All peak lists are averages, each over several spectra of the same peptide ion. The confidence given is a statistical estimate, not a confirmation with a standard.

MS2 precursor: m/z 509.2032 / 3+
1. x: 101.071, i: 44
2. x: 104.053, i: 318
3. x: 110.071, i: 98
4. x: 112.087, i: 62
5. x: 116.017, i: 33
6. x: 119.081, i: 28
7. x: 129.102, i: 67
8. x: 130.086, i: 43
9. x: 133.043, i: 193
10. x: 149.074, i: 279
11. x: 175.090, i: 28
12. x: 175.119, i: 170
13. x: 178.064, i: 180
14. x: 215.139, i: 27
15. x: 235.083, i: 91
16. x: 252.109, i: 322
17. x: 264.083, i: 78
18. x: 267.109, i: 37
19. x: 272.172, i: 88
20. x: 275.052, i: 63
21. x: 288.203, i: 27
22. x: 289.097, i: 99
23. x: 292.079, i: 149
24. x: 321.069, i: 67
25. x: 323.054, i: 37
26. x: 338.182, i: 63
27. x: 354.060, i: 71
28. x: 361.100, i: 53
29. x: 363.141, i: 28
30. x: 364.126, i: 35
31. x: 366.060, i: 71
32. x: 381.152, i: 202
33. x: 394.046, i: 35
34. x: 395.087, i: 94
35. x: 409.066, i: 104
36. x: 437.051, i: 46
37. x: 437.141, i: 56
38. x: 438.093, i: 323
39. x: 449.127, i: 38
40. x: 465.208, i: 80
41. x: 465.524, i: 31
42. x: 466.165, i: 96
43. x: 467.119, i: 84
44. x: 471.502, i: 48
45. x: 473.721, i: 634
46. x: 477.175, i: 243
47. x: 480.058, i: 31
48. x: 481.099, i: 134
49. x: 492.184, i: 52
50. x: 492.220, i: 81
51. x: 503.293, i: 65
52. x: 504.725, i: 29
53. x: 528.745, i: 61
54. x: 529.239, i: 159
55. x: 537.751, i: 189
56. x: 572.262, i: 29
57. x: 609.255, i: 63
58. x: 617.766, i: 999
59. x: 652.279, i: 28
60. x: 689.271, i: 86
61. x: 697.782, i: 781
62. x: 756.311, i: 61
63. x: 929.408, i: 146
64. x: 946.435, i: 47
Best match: MC[Carbamidomethyl]C[Carbamidomethyl]QPTC[Carbamidomethyl]C[Carbamidomethyl]RPR
Match confidence: 99%
Close rivals: none close
Formula: C56H96N22O18S5
Monoisotopic mass: 1524.5877 Da
Intensity explained: 60%
Cleavages seen: 6 of 10
From protein: Keratin-associated protein 4-11 (KRTAP4-11, Q9BYQ6)
Position in protein: 93-103
Organism: Homo sapiens
Stretches of unproven order: P5-R9
Matched peaks: 175.119 [y(1)]; 272.172 [y(2)]; 946.435 [y(7)]; 473.721 [y(7)^2]; 537.751 [y(8)^2]; 617.766 [y(9)^2]; 697.782 [y(10)^2]; 465.524 [y(10)^3]; 292.079 [b(2)]; 929.408 [y(7)-17]; 465.208 [y(7)-17^2]; 528.745 [y(8)-18^2]; 529.239 [y(8)-17^2]; 609.255 [y(9)-17^2]; 689.271 [y(10)-17^2]; 264.083 [a(2)]; 289.097 [internal C[Carbamidomethyl]Q]; 321.069 [internal C[Carbamidomethyl]C[Carbamidomethyl]]; 449.127 [internal C[Carbamidomethyl]C[Carbamidomethyl]Q]; 477.175 [internal C[Carbamidomethyl]C[Carbamidomethyl]R]; 101.071 [imm. Q]; 104.053 [imm. M]; 112.087 [imm. R-17]; 133.043 [imm. C(cam)]

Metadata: Sample species: Homo sapiens. Ion dissociation was performed by HCD.